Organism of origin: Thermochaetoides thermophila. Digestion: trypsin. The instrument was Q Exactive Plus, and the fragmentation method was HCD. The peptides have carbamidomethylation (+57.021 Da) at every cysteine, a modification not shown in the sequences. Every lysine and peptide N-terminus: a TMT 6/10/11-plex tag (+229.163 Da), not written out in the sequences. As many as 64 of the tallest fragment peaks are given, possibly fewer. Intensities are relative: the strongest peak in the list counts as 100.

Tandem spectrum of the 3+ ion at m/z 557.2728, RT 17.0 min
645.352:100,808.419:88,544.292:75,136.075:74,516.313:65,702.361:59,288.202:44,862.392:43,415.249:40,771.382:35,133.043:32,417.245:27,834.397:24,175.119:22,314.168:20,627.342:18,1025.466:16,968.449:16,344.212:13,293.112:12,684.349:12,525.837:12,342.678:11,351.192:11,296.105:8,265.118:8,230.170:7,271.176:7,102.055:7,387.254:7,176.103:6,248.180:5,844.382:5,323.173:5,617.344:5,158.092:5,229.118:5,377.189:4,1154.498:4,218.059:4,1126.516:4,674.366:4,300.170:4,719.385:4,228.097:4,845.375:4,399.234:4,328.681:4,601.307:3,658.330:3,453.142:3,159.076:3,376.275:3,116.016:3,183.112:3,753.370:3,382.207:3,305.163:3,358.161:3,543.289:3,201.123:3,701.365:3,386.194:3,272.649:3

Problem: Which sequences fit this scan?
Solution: NAETGCYEVEIR (99%)

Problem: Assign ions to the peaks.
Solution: {"y6": 808.419, "b3": 544.292, "immonium Y": 136.075, "y4": 516.313, "b5": 702.361, "y2": 288.202, "b6": 862.392, "b2": 415.249, "immonium C(cam)": 133.043, "y3": 417.245, "a6": 834.397, "y1": 175.119, "y7": 968.449, "b1": 344.212, "YE internal": 293.112, "b5-H2O": 684.349, "YE-CO internal": 265.118, "whole tag": 230.170, "y2-NH3": 271.176, "immonium E": 102.055, "a2": 387.254, "b6-H2O": 844.382, "y1-NH3": 158.092, "EV internal": 229.118, "b8": 1154.498, "GC internal": 218.059, "y9": 1126.516, "a5": 674.366, "y3-H2O": 399.234, "CYE internal": 453.142, "TG internal": 159.076, "EVE internal": 358.161, "EV-CO internal": 201.123}

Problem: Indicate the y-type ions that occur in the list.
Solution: y1, y2, y3, y4, y6, y7 and y9.

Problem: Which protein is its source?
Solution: 60S ribosomal protein l9-like protein (CTHT_0009740, G0S0E5, Chaetomium thermophilum), residues 143 to 154.

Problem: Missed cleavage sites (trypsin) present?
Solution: Count: 0.